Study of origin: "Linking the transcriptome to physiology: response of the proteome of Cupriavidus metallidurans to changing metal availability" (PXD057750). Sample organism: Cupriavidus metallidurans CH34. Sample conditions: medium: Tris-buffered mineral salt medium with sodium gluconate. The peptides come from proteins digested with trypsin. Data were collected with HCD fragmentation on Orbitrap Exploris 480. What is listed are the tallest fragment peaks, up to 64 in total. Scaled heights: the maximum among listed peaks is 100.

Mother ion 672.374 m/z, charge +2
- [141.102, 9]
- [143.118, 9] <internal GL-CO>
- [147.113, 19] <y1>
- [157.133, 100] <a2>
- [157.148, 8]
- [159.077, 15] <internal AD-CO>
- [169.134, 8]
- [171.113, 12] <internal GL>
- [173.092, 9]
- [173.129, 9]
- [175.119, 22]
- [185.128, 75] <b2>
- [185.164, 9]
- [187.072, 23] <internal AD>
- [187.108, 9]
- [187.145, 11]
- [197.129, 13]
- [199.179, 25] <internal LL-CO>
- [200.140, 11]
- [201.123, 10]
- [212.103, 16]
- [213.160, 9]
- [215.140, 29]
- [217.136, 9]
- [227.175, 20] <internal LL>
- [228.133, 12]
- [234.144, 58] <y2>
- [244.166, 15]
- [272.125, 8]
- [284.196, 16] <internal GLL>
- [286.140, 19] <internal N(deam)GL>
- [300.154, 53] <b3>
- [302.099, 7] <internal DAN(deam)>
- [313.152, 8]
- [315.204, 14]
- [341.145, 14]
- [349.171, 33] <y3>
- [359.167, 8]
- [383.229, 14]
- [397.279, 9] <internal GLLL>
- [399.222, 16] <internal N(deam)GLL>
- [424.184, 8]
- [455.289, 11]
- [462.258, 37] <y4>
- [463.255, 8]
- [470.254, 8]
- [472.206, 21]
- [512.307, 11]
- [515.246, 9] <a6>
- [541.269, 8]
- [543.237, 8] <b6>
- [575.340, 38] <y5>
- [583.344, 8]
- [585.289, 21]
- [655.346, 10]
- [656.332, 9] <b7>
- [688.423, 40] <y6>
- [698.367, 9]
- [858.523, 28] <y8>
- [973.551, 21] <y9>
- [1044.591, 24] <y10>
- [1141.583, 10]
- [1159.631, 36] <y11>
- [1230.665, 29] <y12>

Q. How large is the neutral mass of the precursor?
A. M = (m/z − 1.00728) × 2 = 1342.733 Da.

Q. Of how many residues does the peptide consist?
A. Length: 13 residues.

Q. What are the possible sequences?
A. IADAN(deam)GLLLLDSK
Conf.: very strong, 99%

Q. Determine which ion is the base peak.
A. m/z 157.133: a2, the first 2 residues (IA), charge 1+, minus CO.

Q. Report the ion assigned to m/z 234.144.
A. mz=234.144; ion=y2; description=the last 2 residues (SK), charge 1+